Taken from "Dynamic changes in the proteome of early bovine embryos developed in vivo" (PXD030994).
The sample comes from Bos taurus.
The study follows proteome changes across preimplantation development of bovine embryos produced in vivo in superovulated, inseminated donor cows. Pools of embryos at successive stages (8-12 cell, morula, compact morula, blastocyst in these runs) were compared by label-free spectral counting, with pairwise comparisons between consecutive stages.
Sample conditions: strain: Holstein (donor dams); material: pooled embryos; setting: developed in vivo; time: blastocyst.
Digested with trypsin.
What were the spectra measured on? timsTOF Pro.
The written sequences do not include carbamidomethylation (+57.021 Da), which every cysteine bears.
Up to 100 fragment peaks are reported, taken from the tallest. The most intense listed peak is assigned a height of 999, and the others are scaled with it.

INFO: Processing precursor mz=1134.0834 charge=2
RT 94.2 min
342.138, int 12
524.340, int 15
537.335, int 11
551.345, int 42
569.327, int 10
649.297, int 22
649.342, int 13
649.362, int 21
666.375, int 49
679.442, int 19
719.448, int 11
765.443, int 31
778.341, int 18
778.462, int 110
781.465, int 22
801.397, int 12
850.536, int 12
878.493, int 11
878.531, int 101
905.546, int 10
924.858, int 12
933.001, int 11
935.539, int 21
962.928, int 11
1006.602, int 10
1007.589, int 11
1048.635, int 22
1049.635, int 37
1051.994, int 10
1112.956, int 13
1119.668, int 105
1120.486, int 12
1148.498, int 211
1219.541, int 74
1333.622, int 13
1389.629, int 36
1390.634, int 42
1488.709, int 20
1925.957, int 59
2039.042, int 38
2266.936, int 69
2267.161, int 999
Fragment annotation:
- y6, 649.297
- y7, 778.341
- y10, 1148.498
- y11, 1219.541
- y13, 1389.629
- y14, 1488.709
- y15++, 801.397
- y18, 1925.957
- y19, 2039.042
- b6, 666.375
- b8, 878.531
- b9, 935.539
- b10, 1048.635
- b11, 1119.668
- b6-NH3, 649.362
- a8, 850.536
- parent, 2267.161
- internal PINIV, 537.335
- y13 isotope, 1390.634
Putative IDs:
- LDLPINIVGLAPLCENM[Oxidation]PSGK [99%]
Mods: oxidation on M17
Molecular formula: C99H167N25O31S2
Cleavages seen: 10 of 20
Protein's organism: Bos taurus
Precursor neutral mass: 2266.152 Da
Residues whose order the peaks leave open: L1-D2, P4-N6, P12-C14, N16-K21